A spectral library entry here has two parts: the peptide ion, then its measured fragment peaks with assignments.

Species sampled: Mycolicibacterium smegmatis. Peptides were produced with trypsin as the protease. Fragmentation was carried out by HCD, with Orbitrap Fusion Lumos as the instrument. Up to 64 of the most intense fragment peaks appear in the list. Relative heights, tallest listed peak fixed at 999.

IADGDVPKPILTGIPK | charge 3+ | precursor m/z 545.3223
136.075 65
143.117 58
147.112 92 y(1)
157.133 484 a(2)
173.128 141
185.128 334 b(2)
219.112 49
226.154 482 y(2)-H2O
244.165 999 y(2)
272.159 46 a(3)
288.081 239 internal DGD
314.171 46
341.108 70
341.219 50
359.118 149 internal ADGD
387.149 58 internal DGDV
397.184 53
422.180 121
430.189 52
431.192 58
445.237 50
452.258 49
483.819 51 y(9)^2
500.774 71
532.345 166 y(10)^2
548.317 71
582.382 76
622.294 110
628.400 91 y(6)
643.341 95
667.346 58
667.903 291 y(13)^2
725.416 616 y(14)^2
760.934 768 y(15)^2
820.524 285 y(8)-H2O
838.536 315 y(8)
899.471 56
1063.683 380 y(10)
1206.662 96
1277.700 122 b(13)
1278.700 135 b(13) iso1
1279.726 45
1332.829 45
Certainty: very strong

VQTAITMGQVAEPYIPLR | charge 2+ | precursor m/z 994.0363
159.091 75
173.091 53 internal TA
175.118 92 y(1)
178.212 261
183.112 76
198.086 231
216.097 106
228.133 247 b(2)
233.127 279 internal PY-CO
261.122 211 internal PY
286.175 121 internal TAI
297.154 124
326.145 491
344.155 222
380.191 230
382.207 172 b(4)-H2O
385.254 679 y(3)
389.181 452
400.217 161 b(4)
408.186 85
425.213 393
443.223 99
470.205 173
488.248 86
500.255 40
513.301 67 b(5)
516.216 40
596.282 70
596.335 45 b(6)-H2O
607.263 107
614.347 62 b(6)
626.267 51
632.300 45
678.300 66
749.334 76
758.453 999 y(6)
834.737 41
836.368 265
887.494 239 y(7)
926.419 45
935.436 266
958.532 566 y(8)
1029.537 61 b(10)
1034.502 172
1057.599 294 y(9)
1069.497 46
1147.530 56
1177.553 64
1180.498 41
1185.656 130 y(10)
1202.557 44
1211.577 45
1220.582 133
1242.678 707 y(11)
1364.601 46
1373.716 316 y(12)
1421.640 53
1474.765 592 y(13)
1521.684 49
1522.204 54
1549.711 55
1587.851 121 y(14)
1658.881 54 y(15)
1759.912 96
Certainty: very strong

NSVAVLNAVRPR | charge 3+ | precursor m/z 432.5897
143.117 75 internal VA-CO
157.060 87
159.112 61
171.112 97 internal VA
174.087 105 a(2)
175.118 52 y(1)
202.081 115 b(2)
239.102 30
255.144 35 y(2)-NH3
272.171 60 y(2)
283.139 62 b(3)-H2O
284.123 33 b(3)-NH3
301.150 74 b(3)
356.713 49 y(6)^2
361.025 20
362.025 22
398.235 19 internal AVLN
413.255 294 y(7)^2
462.789 285 y(8)^2
498.307 999 y(9)^2
547.841 387 y(10)^2
591.356 99 y(11)^2
596.348 133
616.282 21
641.332 31
652.336 42
681.343 15
695.391 91 y(6)-NH3
712.416 64 y(6)
724.443 15
751.315 16
754.413 28
808.474 69 y(7)-NH3
825.500 36 y(7)
839.505 17
883.457 24
929.317 11
Certainty: very strong